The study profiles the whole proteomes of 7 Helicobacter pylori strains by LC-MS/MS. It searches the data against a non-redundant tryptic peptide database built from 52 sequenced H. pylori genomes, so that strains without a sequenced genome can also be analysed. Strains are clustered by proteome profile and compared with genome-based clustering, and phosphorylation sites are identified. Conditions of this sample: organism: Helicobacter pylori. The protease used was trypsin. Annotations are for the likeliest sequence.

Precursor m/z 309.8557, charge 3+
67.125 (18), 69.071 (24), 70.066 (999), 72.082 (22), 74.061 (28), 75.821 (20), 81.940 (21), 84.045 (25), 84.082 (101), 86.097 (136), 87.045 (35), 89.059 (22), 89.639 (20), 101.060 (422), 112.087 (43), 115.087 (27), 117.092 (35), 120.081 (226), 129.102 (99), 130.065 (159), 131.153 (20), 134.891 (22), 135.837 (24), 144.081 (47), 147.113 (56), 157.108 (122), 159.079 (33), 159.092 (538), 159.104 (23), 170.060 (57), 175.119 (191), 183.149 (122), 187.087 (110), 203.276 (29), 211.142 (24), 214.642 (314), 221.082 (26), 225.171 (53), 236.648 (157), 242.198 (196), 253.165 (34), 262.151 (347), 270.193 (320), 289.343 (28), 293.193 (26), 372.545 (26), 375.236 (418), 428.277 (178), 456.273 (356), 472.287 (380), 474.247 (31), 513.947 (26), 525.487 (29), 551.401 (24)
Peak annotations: y1 at 175.119; y2 at 262.151; y3 at 375.236; y4 at 472.287; y4^2 at 236.648; b2 at 270.193; b3 at 456.273; y1-H2O at 157.108; b2-NH3 at 253.165; a2 at 242.198; a3 at 428.277; internal-PL-CO at 183.149; internal-PL at 211.142; imm P at 70.066; imm L/I at 86.097; imm R-NH3 at 112.087; imm W at 159.092
Candidate sequences:
  RLWPLSR, 0.99
Modifications: none; Molecular formula: C43H70N14O9; Monoisotopic mass: 926.5450 Da; Explained intensity: 66%; Bond coverage: 5 of 6; Observed mass: 926.545 Da